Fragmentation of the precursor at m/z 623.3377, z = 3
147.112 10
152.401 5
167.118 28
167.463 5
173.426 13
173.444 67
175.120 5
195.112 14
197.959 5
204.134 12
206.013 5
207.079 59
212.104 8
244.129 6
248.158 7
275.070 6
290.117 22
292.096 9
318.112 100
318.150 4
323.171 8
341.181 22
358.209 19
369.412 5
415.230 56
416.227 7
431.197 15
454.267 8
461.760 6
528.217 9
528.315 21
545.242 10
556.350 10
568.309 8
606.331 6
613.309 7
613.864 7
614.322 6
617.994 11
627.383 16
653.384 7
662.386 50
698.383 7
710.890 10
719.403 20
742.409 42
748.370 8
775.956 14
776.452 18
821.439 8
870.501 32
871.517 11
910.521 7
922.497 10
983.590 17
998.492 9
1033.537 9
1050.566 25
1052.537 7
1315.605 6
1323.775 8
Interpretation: [+42.0106]-M[+15.9949]QINPDKIKDVIGPGGK (strong, 85%)
Chemical formula: C81H138N22O26S
Calculated mass: 1866.9873 Da
Error: +2.1 ppm
Bond coverage: 14 of 16
Source protein: Polyribonucleotide nucleotidyltransferase (pnp, Q18BI4)
Organism: Clostridioides difficile
Neutral mass: 1866.991 Da
Order not shown by the fragments: M1-Q2, P14-G15
Marked peaks: 147.112 [y1], 204.134 [y2], 212.104 [internal NP], 244.129 [y3-17], 290.117 [a2], 318.112 [b2], 341.181 [y4-17], 358.209 [y4], 415.230 [y5], 431.197 [b3], 454.267 [internal PDKI], 528.217 [b4-17], 528.315 [y6], 545.242 [b4], 556.350 [y11(2+)], 613.864 [y12(2+)], 627.383 [y7], 653.384 [y13-18(2+)], 662.386 [y13(2+)], 710.890 [y14-17(2+)], 719.403 [y14(2+)], 742.409 [y8], 775.956 [y15(2+)], 776.452 [y15(2+)+i], 870.501 [y9], 983.590 [y10], 998.492 [b8], 1323.775 [y13]

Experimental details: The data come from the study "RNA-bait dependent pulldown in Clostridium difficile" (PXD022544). In terms of species, the sample is from Clostridioides difficile 630. Recorded for this sample: strain: 630; material: cell lysate; extract: RNA-bait pull-down eluate (streptavidin beads). The proteins underwent trypsin digestion. The mass spectrometer used was Orbitrap Fusion, with HCD as the fragmentation method.